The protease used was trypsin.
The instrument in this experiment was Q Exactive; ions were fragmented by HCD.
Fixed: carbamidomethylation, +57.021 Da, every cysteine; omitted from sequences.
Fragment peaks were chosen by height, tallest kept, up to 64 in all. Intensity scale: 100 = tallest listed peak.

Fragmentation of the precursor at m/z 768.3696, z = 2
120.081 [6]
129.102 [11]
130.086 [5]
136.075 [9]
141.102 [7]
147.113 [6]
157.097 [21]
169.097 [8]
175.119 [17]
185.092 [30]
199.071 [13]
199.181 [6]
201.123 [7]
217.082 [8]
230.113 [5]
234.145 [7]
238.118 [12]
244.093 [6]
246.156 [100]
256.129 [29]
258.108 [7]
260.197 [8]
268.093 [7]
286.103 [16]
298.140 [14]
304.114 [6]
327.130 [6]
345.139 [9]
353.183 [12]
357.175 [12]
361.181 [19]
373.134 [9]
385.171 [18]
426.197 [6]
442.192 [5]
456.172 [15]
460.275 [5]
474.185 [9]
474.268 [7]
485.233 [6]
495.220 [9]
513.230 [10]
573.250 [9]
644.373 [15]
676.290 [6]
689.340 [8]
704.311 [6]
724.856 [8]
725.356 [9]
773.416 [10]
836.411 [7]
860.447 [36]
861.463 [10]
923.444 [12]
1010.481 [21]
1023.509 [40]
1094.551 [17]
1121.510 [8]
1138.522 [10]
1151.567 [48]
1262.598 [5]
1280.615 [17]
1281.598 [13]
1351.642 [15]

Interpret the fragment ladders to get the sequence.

The precursor at m/z 768.3696 with charge 2+ has a neutral mass of 1534.725 Da.

From a start of water plus a proton (19.018), the y ions read from the C-terminal end:
y1 175.119: +156.101 = R
y2 246.156: +71.037 = A
y3 361.181: +115.025 = a mass that would fit D
y4 474.268: +113.087 = L/I
y6 644.373: +170.105 = a gap, perhaps A + V, or G + L/I
y7 773.416: +129.043 = E
y8 860.447: +87.031 = S
y9 1023.509: +163.062 = Y
y10 1094.551: +71.042 = A
y11 1151.567: +57.016 = G
y12 1280.615: +129.048 = E
y13 1351.642: +71.027 = A
How far from the last y ion to MH+? 184.09 = a gap, perhaps P + S

b series | from N-terminus | start H+ (1.007):
b2 185.092: +184.085 = a gap, perhaps P + S
b3 256.129: +71.037 = A
b4 385.171: +129.042 = E
b5 442.192: +57.021 = G
b6 513.230: +71.038 = A
b7 676.290: +163.060 = Y

Combined: {184.085}AEGAYSE{170.105}L{115.025}AR. These steps give only the mass of each gap. L stands for leucine or isoleucine, which have the same mass.

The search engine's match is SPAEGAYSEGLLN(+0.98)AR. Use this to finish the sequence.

SP weighs 184.085, for the gap of 184.085.
GL weighs 170.106, for the gap of 170.105.
N(+0.98) weighs 115.027, for the gap of 115.025.
The peptide's calculated mass is 1534.726 Da.

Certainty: confident
Fragment assignments: 175.12 is y1; 246.16 is y2; 361.18 is y3; 474.27 is y4; 644.37 is y6; 773.42 is y7; 860.45 is y8; 1023.51 is y9; 1094.55 is y10; 1151.57 is y11; 1280.62 is y12; 1351.64 is y13; 724.86 is y14^2; 185.09 is b2; 256.13 is b3; 385.17 is b4; 442.19 is b5; 513.23 is b6; 676.29 is b7; 1262.60 is y12-H2O; 238.12 is b3-H2O; 495.22 is b6-H2O; 157.10 is a2; 357.18 is a4; 485.23 is a6; 141.10 is int(PA-CO); 169.10 is int(PA); 199.07 is int(SE-H2O); 217.08 is int(SE); 258.11 is int(AEG); 298.14 is int(PAE); 426.20 is int(PAEGA); 136.08 is imm Y; 725.36 is y14^2 13C